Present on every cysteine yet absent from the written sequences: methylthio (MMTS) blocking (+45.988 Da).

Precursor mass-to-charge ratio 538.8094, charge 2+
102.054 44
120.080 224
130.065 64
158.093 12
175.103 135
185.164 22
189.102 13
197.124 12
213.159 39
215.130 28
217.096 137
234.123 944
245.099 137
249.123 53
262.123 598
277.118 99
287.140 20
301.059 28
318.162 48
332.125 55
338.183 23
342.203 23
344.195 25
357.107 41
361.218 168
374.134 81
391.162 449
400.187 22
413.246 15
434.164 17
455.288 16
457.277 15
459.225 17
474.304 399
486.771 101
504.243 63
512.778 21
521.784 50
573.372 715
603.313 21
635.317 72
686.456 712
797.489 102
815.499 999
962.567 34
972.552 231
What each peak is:
mz,ion
361.22,y3 +VSR
474.30,y4 +L
573.37,y5 +V
686.46,y6 +I
815.50,y7 +E
962.57,y8 +F
391.16,b3 +NFE
504.24,b4 +I
603.31,b5 +V
158.09,y1-NH3
344.20,y3-NH3
457.28,y4-NH3
797.49,y7-H2O
374.13,b3-NH3
234.12,a2
185.16,int(IV-CO)
213.16,int(IV)
249.12,int(FE-CO)
277.12,int(FE)
342.20,int(EIV)
455.29,int(EIVL)
102.05,immonium E
120.08,immonium F
Assignment: NFEIVLVSR, 99%
PTMs: none
Calculated mass: 1075.6026 Da
Mass error: +1.5 ppm
Backbone bonds with an ion: 6 of 8
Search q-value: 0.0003
Source protein: Thioredoxin domain-containing protein (HPBE_LOCUS18691, A0A183G9Q9)
Position in protein: 60-68
Taxon: Heligmosomoides polygyrus
Neutral mass: 1075.604 Da
Stretches of unproven order: V7-R9

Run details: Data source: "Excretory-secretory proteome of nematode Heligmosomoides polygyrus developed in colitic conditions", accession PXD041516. Sample origin: Heligmosomoides polygyrus bakeri. The protease used was trypsin. Instrument | LTQ Orbitrap Elite.